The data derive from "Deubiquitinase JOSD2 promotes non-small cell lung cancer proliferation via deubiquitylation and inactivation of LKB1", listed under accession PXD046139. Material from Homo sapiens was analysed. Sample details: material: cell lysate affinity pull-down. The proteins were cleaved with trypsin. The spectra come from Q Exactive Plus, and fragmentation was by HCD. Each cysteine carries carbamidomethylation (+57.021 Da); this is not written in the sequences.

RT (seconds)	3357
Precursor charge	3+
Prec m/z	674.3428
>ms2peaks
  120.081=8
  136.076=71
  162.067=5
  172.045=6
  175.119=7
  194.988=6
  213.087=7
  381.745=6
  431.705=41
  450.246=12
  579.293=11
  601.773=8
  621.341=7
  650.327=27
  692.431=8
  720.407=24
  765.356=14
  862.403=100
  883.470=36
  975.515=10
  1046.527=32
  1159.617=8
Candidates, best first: {"ALHELGVYYLPDAEGAFR": 0.99}
Mods: none
Chemical formula: C94H137N23O27
Monoisotopic mass: 2020.0054 Da
Backbone bonds with an ion: 10 of 17
Protein match: Erythroferrone (ERFE, Q4G0M1)
Protein positions: 220-237
Measured neutral mass: 2020.007 Da
Fragment matches: y8 = 862.40, immonium Y = 136.08, y8++ = 431.71, b8 = 883.47, b9 = 1046.53, y6 = 650.33, b7 = 720.41, y7 = 765.36, y4 = 450.25, y5 = 579.29, b10 = 1159.62, immonium F = 120.08, b6 = 621.34, internal-PD = 213.09, y1 = 175.12